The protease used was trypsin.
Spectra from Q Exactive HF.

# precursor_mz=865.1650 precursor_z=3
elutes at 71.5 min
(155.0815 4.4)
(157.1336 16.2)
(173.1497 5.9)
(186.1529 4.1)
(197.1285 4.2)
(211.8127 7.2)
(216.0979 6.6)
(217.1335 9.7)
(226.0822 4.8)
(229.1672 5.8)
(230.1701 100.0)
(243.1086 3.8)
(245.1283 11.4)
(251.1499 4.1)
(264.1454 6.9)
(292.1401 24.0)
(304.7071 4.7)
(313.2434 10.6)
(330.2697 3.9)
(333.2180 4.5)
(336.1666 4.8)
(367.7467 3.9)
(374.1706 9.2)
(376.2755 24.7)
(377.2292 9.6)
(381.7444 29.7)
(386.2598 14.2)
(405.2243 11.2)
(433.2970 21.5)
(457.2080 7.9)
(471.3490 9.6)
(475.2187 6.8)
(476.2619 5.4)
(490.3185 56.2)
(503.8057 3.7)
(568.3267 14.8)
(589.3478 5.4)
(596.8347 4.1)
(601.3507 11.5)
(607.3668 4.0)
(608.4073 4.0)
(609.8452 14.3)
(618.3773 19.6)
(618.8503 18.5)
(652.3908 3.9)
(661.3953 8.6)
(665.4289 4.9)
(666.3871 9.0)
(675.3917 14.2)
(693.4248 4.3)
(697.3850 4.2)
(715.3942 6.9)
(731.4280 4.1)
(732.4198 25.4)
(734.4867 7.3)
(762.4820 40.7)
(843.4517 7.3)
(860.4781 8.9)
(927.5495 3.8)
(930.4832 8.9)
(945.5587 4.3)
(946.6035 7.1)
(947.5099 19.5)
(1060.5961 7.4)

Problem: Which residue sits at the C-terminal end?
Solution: Lysine, symbol K.

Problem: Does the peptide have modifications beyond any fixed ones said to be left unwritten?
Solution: Yes, namely a TMT 6/10/11-plex tag on K7 and a TMT 6/10/11-plex tag on K20.

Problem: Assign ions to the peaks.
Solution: {"tag ion": 230.1701, "y3": 490.3185, "int(PGHLK[TMT6plex])": 762.4820, "y5": 732.4198, "y1": 376.2755, "int(PGH)": 292.1401, "y2": 433.2970, "y4": 618.3773, "y7": 947.5099, "a2": 157.1336, "y4-NH3": 601.3507, "int(LPGH)": 405.2243, "int(PFE)": 374.1706, "y6": 860.4781, "y7-NH3": 930.4832, "y8": 1060.5961, "y6-NH3": 843.4517, "b7": 946.6035, "y5-NH3": 715.3942, "int(PFET)": 475.2187, "b5": 476.2619, "b6": 589.3478, "int(GHLK[TMT6plex])": 665.4289, "int(K[TMT6plex]PFE)": 731.4280, "int(HLK[TMT6plex])": 608.4073, "int(QGG)": 243.1086}

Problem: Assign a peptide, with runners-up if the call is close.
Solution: ALPGHLK[TMT6plex]PFETLLSQNQGGK[TMT6plex]
Reliability: secure, 99%

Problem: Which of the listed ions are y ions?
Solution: y1, y2, y3, y4, y5, y6, y7 and y8.

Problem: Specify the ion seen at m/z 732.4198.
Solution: The signal at m/z 732.4198 is annotated y5: the last 5 residues (NQGGK), charge 1+.

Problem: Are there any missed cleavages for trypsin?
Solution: None.